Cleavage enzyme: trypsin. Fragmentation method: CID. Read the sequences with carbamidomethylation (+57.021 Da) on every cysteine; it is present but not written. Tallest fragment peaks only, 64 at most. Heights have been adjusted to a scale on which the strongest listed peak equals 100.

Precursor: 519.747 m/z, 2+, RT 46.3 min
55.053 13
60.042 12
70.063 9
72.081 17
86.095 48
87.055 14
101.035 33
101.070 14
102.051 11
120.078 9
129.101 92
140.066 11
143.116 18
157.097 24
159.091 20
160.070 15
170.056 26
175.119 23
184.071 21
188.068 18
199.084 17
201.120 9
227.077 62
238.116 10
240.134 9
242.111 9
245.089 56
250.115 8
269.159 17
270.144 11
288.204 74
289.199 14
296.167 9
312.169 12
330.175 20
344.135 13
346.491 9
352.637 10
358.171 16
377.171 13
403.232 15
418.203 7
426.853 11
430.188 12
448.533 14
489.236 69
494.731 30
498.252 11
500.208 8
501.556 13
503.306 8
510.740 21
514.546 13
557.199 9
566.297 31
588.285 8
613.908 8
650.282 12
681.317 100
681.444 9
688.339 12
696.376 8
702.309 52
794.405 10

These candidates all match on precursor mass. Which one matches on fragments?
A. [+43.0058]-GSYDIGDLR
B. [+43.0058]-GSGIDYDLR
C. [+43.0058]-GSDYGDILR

Answer: B, [+43.0058]-GSGIDYDLR. Matched b and y ions by option: 5 for A, 10 for B and 4 for C.

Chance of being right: 90%
Fragment ions:
immonium L/I 86.10
b1 101.04
a2 160.07
b2-18 170.06
y1 175.12
b2 188.07
b3-18 227.08
b3 245.09
y2 288.20
b4 358.17
y3 403.23
precursor-18^2+ 510.74
y4 566.30
y5 681.32
y6 794.41